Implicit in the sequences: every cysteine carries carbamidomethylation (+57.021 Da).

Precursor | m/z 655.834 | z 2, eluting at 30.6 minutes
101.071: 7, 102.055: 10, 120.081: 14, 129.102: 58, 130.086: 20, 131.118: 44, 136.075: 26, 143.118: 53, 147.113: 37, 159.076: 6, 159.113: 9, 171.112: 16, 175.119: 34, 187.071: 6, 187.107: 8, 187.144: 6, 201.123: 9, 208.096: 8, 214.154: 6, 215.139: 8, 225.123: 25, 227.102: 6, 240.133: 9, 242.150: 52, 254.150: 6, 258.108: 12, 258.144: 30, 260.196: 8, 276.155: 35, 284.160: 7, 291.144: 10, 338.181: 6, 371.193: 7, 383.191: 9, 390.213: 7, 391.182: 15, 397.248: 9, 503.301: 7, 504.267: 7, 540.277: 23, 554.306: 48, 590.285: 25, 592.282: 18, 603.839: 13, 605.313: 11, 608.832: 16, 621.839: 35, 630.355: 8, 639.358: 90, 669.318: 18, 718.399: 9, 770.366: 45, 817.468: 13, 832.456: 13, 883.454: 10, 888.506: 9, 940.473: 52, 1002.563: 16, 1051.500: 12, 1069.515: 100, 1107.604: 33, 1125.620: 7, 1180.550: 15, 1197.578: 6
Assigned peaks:
y1 +R	175.119
y2 +Y	338.181
y4 +TT	540.277
y5 +E	669.318
y6 +T	770.366
y7 +L	883.454
y8 +G	940.473
y9 +E	1069.515
y10 +Q	1197.578
b2 +IQ	242.150
b3 +E	371.193
y9-H2O	1051.500
y10-NH3	1180.550
y10-H2O 2+	590.285
b2-NH3	225.123
a2	214.154
Imm-Q	101.071
Imm-E	102.055
Imm-Y	136.075
Sequence: IQEGLTETTYR (0.99)
Elemental formula: C56H91N15O21
Monoisotopic mass: 1309.6514 Da
Intensity explained: 37%
Cleavages seen: 9 of 10
Neutral mass: 1309.653 Da

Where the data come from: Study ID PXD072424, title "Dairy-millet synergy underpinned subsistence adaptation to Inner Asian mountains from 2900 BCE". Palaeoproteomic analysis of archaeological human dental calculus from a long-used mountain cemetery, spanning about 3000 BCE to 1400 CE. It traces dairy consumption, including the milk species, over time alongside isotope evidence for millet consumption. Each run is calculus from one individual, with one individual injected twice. Sample conditions: organism: Homo sapiens; material: dental calculus; extract: EDTA demineralization, FASP tryptic digest. Enzyme: trypsin. Which instrument? Q Exactive HF.